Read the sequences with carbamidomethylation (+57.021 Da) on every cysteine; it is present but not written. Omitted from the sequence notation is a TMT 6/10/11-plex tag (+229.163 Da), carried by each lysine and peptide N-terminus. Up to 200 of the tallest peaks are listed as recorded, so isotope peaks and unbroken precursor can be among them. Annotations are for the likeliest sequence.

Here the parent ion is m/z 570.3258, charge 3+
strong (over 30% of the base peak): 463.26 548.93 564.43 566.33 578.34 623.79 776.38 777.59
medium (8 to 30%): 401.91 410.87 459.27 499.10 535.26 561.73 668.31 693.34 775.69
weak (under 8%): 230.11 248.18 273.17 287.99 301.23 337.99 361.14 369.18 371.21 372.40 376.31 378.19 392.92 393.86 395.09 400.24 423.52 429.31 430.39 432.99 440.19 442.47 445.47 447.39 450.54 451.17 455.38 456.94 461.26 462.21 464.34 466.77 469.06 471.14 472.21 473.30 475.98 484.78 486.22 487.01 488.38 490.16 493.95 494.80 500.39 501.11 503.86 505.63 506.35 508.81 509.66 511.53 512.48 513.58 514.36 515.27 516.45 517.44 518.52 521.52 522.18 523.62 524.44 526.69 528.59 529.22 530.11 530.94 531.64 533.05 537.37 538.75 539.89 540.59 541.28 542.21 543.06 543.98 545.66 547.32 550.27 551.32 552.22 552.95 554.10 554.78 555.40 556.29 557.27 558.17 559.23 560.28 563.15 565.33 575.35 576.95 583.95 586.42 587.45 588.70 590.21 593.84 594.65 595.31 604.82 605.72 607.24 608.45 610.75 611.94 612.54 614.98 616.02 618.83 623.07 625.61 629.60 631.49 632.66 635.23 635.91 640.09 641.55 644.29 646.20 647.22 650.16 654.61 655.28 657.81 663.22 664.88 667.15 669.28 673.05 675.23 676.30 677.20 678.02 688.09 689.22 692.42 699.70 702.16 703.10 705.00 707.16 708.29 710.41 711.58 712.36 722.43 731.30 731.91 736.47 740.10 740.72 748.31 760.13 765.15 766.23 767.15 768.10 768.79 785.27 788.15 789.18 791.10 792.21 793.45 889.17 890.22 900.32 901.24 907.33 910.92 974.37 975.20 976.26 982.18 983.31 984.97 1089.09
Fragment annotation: 301.23 [b1]; 376.31 [y1]; 400.24 [b2]; 401.91 [b5 2+]; 459.27 [b6 2+]; 463.26 [y2]; 464.34 [y2 isotope]; 508.81 [b7 2+]; 560.28 [y3-H2O]; 564.43 [prec-H2O 3+]; 566.33 [b8 2+]; 578.34 [y3]; 623.79 [b9 2+]; 655.28 [y9 2+]; 676.30 [y4-NH3]; 677.20 [y4-NH3 isotope]; 693.34 [y4]; 705.00 [y10 2+]
Best match: AVVFRDVDDSK
Reliability: 99%
Molecular formula: C70[13C]8H127N17[15N]2O23
Calculated monoisotopic mass: 1707.9561 Da
Mass error: -0.3 ppm
Intensity explained: 41%
Protein match: Neurobeachin (Nbea, Q9EPN1)

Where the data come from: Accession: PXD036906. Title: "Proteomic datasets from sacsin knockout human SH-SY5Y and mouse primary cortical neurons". The sample is from Mus musculus. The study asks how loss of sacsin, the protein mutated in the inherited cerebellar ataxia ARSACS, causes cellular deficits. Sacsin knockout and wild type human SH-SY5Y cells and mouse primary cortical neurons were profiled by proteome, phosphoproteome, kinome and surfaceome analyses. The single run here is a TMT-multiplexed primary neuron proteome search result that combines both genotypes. The protease here was trypsin. Fragmentation by CID. MS2 resolution: low (0.5 m/z tolerance).